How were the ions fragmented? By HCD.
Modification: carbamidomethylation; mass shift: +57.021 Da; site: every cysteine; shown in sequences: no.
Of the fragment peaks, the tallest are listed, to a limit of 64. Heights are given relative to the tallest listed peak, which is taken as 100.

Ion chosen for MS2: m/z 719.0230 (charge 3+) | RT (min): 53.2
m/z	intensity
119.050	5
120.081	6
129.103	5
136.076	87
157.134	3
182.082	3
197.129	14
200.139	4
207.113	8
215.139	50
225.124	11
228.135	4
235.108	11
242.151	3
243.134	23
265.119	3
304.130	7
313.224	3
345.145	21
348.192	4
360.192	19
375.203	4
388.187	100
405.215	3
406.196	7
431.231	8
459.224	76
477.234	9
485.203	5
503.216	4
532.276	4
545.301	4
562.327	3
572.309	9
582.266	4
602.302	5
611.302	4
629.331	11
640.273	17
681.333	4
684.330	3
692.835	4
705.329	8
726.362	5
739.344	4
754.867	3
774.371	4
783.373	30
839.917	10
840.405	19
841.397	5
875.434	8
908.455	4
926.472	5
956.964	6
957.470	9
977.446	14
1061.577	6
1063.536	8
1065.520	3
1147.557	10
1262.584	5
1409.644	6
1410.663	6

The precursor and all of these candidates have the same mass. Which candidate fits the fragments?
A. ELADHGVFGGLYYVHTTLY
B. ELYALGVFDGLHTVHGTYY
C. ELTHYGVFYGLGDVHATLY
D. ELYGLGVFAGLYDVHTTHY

Best fit: B

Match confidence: 99%
Fragment annotation:
- 120.081: F immonium
- 136.076: Y immonium
- 182.082: y1
- 207.113: int YA-CO
- 215.139: a2
- 225.124: b2-H2O
- 235.108: int YA
- 242.151: int ALG
- 243.134: b2
- 265.119: int TY
- 345.145: y2
- 348.192: int LYA
- 388.187: b3-H2O
- 405.215: int YALG
- 406.196: b3
- 459.224: b4-H2O
- 477.234: b4
- 485.203: y4-H2O
- 503.216: y4
- 572.309: b5-H2O
- 629.331: b6-H2O
- 640.273: y5
- 705.329: y12^2
- 739.344: y6
- 754.867: y13^2
- 774.371: y14-H2O^2
- 783.373: y14^2
- 839.917: y15^2
- 875.434: y16^2
- 956.964: y17^2
- 957.470: y17^2 iso1
- 977.446: y8
- 1065.520: b10
- 1147.557: y10
- 1262.584: y11
- 1409.644: y12